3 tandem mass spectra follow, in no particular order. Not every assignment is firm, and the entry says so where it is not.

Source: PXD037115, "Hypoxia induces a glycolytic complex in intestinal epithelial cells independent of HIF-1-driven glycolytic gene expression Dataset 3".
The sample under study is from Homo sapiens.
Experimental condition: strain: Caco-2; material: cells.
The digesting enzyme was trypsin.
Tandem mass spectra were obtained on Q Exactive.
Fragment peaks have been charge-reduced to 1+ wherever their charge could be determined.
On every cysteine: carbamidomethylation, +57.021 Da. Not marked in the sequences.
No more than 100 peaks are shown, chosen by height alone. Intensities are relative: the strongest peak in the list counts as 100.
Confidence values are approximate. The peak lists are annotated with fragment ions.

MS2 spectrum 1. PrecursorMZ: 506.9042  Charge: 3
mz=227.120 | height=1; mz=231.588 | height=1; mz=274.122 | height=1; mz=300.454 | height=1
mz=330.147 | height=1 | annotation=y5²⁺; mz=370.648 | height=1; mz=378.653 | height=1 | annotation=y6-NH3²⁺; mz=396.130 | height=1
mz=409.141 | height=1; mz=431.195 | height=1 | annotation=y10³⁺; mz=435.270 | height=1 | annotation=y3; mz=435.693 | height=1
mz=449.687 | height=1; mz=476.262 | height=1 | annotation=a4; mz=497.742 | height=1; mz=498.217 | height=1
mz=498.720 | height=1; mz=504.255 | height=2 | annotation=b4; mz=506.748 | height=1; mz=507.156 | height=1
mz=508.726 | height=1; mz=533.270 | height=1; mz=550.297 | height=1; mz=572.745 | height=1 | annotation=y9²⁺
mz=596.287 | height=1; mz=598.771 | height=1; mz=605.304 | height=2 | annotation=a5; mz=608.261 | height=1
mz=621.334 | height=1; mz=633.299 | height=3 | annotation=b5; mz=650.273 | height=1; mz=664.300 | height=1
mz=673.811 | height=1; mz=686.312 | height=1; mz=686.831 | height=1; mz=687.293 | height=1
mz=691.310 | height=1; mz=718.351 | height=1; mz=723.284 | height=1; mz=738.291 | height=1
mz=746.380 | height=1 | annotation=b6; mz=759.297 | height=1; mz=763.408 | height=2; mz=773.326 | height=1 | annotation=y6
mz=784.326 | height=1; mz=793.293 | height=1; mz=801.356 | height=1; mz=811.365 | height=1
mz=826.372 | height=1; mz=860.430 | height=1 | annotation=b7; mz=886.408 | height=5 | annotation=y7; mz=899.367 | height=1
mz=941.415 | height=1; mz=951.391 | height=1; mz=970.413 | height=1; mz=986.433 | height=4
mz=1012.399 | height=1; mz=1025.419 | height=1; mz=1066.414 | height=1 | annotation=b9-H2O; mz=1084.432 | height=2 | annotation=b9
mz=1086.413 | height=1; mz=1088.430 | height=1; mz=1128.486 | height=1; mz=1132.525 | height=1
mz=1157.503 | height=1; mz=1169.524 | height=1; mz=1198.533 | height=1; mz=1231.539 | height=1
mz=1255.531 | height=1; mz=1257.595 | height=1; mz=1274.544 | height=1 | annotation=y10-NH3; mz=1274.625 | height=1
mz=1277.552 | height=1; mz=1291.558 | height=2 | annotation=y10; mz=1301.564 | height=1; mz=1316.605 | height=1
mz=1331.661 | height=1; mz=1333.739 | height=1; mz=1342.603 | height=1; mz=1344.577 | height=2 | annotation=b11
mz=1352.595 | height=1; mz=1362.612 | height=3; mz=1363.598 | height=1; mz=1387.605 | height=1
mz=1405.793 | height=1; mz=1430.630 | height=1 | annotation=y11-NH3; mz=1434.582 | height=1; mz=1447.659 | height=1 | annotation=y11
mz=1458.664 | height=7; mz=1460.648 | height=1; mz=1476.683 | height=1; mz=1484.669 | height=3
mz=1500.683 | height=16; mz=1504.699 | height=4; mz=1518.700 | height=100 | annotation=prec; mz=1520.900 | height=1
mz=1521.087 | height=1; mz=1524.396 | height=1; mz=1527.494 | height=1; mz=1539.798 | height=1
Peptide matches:
#1 ARFEELNADLFR with a calcium ion in place of two protons (+37.947 Da); the site is not settled (tentative)
Measured neutral mass: 1517.691 Da

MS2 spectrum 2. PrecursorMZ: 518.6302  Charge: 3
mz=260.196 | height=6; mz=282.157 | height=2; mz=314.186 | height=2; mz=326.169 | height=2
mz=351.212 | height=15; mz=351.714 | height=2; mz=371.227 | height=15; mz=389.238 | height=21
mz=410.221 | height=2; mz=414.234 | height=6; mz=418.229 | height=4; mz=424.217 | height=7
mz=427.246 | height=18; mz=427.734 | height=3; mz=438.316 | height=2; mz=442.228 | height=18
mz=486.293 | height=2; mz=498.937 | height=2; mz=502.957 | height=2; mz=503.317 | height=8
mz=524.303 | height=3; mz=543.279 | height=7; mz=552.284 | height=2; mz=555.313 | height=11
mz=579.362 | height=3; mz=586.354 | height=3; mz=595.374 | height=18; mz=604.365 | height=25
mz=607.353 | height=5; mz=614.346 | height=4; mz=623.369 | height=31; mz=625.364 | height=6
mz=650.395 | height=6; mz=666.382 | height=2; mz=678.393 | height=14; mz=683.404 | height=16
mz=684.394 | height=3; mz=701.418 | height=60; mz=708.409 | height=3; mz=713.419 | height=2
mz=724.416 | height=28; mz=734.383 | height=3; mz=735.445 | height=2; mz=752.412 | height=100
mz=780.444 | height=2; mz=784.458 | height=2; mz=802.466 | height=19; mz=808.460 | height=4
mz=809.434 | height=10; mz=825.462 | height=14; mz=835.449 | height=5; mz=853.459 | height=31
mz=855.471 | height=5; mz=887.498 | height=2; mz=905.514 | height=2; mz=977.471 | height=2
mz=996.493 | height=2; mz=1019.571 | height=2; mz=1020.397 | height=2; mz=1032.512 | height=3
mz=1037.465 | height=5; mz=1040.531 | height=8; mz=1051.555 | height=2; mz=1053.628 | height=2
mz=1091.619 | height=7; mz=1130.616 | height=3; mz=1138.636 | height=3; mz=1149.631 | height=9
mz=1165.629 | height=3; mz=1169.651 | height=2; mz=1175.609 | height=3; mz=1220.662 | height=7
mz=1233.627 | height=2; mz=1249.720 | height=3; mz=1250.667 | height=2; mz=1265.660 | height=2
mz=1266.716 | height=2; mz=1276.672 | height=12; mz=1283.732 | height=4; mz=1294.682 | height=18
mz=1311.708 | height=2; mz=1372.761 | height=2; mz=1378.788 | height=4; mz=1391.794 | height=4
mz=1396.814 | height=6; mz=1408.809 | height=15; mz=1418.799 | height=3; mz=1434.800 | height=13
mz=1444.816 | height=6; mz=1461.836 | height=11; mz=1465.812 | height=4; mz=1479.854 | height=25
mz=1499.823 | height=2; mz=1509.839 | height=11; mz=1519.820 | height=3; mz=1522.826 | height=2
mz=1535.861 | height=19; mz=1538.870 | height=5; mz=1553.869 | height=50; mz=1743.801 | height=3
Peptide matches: no reliable match
Measured neutral mass: 1552.869 Da

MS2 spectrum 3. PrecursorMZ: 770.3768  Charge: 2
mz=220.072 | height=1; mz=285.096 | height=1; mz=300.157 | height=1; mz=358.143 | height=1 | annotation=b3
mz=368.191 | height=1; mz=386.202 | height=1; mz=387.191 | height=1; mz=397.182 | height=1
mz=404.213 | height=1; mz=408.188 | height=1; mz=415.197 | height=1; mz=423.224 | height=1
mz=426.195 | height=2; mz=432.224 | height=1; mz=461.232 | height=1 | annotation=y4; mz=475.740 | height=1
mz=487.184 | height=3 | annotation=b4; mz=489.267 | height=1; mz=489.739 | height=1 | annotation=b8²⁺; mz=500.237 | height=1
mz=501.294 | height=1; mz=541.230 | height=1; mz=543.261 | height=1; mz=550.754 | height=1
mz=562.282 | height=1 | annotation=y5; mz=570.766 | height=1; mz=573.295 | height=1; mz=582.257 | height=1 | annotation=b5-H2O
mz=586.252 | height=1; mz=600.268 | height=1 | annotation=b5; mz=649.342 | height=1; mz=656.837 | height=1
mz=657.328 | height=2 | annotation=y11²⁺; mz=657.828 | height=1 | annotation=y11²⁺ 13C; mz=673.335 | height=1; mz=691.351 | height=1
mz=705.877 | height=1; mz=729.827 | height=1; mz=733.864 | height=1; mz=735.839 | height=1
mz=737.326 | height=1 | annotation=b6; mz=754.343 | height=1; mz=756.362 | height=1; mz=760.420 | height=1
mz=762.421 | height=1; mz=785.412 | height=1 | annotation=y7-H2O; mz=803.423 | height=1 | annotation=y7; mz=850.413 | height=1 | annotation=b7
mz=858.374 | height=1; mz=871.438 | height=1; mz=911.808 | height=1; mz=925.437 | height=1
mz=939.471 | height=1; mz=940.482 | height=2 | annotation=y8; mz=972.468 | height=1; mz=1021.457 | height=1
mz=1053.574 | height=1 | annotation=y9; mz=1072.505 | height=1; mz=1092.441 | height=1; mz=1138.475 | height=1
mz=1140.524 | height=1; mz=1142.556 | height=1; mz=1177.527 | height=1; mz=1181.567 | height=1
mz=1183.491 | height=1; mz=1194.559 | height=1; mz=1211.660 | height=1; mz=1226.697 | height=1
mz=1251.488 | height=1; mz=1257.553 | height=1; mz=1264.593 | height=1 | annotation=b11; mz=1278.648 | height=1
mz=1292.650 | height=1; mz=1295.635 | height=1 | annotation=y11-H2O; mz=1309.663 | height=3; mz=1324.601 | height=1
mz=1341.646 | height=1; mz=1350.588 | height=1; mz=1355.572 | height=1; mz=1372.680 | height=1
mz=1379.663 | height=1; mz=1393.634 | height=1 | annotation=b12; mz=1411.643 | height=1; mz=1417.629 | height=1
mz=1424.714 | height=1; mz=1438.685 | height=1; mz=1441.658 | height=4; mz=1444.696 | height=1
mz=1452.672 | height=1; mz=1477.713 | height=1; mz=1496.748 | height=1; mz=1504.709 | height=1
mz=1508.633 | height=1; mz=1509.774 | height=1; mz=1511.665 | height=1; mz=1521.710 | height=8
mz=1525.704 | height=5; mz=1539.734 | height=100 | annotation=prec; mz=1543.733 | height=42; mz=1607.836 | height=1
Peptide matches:
#1 PEMEIHLQTNAEK (fairly confident)
PTMs: none
Species: Homo sapiens
Measured neutral mass: 1538.739 Da